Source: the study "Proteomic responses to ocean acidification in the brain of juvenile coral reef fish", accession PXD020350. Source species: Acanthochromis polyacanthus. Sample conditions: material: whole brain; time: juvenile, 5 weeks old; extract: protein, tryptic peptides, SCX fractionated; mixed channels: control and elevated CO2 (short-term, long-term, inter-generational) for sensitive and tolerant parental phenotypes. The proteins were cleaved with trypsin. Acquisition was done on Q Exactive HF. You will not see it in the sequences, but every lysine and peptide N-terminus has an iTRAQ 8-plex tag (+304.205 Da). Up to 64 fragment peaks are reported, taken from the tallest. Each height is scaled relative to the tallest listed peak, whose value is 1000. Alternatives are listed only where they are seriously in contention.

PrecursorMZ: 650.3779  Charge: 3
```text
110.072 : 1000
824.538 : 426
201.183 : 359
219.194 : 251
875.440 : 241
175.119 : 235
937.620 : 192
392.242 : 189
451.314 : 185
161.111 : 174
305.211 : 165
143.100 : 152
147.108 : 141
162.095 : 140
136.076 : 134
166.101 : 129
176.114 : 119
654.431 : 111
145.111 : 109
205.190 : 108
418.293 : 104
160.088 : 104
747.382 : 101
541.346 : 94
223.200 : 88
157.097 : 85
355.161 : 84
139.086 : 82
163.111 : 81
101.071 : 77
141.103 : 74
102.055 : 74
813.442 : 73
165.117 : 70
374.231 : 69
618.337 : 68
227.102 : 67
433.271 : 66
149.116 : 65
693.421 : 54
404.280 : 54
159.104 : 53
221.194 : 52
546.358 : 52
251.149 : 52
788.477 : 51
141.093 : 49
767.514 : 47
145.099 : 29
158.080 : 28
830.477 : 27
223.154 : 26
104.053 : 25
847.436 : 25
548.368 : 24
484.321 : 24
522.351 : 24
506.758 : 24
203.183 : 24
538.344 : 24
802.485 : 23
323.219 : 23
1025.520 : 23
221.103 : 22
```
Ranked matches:
1. SPEEQHLGILGPVLR | very strong
Modifications: only the fixed ones
Mass error: +3.6 ppm
Explained intensity: 44%
Measured neutral mass: 1948.112 Da
Ions assigned:
```text
110.072 : 1000 H immonium
824.538 : 426 y8
201.183 : 359 ?
219.194 : 251 ?
875.440 : 241 b5
175.119 : 235 y1
937.620 : 192 y9
392.242 : 189 b1
451.314 : 185 ?
161.111 : 174 ?
305.211 : 165 cleaved tag
143.100 : 152 ?
147.108 : 141 ?
162.095 : 140 ?
136.076 : 134 ?
166.101 : 129 ?
176.114 : 119 ?
654.431 : 111 y6
145.111 : 109 ?
205.190 : 108 ?
418.293 : 104 ?
160.088 : 104 ?
747.382 : 101 b4
541.346 : 94 y5
223.200 : 88 ?
157.097 : 85 ?
355.161 : 84 ?
139.086 : 82 ?
163.111 : 81 ?
101.071 : 77 Q immonium
141.103 : 74 ?
102.055 : 74 E immonium
813.442 : 73 ?
165.117 : 70 ?
374.231 : 69 ?
618.337 : 68 b3
227.102 : 67 ?
433.271 : 66 ?
149.116 : 65 ?
693.421 : 54 ?
404.280 : 54 ?
159.104 : 53 ?
221.194 : 52 ?
546.358 : 52 ?
251.149 : 52 ?
788.477 : 51 ?
141.093 : 49 ?
767.514 : 47 y7
145.099 : 29 ?
158.080 : 28 ?
830.477 : 27 ?
223.154 : 26 ?
104.053 : 25 ?
847.436 : 25 ?
548.368 : 24 ?
484.321 : 24 y4
522.351 : 24 ?
506.758 : 24 b6^2
203.183 : 24 ?
538.344 : 24 ?
802.485 : 23 ?
323.219 : 23 ?
1025.520 : 23 ?
221.103 : 22 ?
```